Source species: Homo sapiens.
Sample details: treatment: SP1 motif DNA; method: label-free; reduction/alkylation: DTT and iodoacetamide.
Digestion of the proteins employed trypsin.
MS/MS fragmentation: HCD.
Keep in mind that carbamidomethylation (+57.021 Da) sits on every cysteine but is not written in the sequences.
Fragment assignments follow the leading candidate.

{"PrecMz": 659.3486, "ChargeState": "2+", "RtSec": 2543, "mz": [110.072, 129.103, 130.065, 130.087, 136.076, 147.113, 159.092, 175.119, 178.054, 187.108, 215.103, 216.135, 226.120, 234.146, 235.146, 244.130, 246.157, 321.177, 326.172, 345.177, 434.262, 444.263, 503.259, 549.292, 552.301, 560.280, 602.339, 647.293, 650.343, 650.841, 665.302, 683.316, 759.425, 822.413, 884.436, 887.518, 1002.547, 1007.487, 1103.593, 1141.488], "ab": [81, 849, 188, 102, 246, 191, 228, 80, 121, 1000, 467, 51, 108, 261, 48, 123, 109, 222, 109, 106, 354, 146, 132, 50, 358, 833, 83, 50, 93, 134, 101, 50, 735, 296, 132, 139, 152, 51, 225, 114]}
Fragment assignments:
y1 +K	147.113
y2 +S	234.146
y3 +S	321.177
y4 +L	434.262
y5 +D	549.292
y7 +PL	759.425
y8 +K	887.518
y8²⁺	444.263
y9 +D	1002.547
y10 +T	1103.593
y10²⁺	552.301
b2 +DV	215.103
b8	884.436
y1-H2O	129.103
y1-NH3	130.087
y2-H2O	216.135
a2	187.108
p-H2O²⁺	650.343
p-NH3²⁺	650.841
internal DK	244.130
internal PLD	326.172
internal TDK	345.177
Sequences that fit: {"DVTDKPLDLSSK": 0.99}
PTMs: none | Calculated monoisotopic mass: 1316.6824 Da | Protein: BCL-6 corepressor (BCOR, Q6W2J9) | Protein positions: 435-446 | Taxon: Homo sapiens | Precursor neutral mass: 1316.683 Da